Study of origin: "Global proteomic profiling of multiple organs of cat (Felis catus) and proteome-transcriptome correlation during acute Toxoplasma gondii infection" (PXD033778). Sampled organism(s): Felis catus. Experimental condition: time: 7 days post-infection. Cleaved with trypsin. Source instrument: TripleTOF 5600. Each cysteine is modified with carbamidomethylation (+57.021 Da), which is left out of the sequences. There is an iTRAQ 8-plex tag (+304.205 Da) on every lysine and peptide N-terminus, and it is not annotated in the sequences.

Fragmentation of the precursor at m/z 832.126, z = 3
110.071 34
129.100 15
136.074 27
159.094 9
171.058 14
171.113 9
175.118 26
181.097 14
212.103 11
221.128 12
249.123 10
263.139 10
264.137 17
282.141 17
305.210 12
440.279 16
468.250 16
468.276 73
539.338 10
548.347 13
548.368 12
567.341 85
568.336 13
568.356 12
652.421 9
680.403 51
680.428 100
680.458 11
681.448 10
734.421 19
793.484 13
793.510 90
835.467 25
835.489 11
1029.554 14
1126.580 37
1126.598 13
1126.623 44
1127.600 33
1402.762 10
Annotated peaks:
m/z 175.12: y1+
m/z 734.42: y6+
m/z 835.47: y7+
m/z 1029.55: y9+
m/z 1126.60: y10+
m/z 468.28: b1+
m/z 567.34: b2+
m/z 680.43: b3+
m/z 793.51: b4+
m/z 440.28: a1+
m/z 221.13: int(TF-CO)
m/z 249.12: int(TF)
m/z 110.07: imm. H
m/z 136.07: imm. Y
m/z 305.21: intact tag
Potential peptides:
- YVIIPTTFEPGHTGEFLLR 99%
Formula: C111[13C]7H180N27[15N]O31
Cleavages seen: 9 of 18
Source protein: Calpain 5 (CAPN5, A0ABI7YAF7)
Neutral mass: 2493.356 Da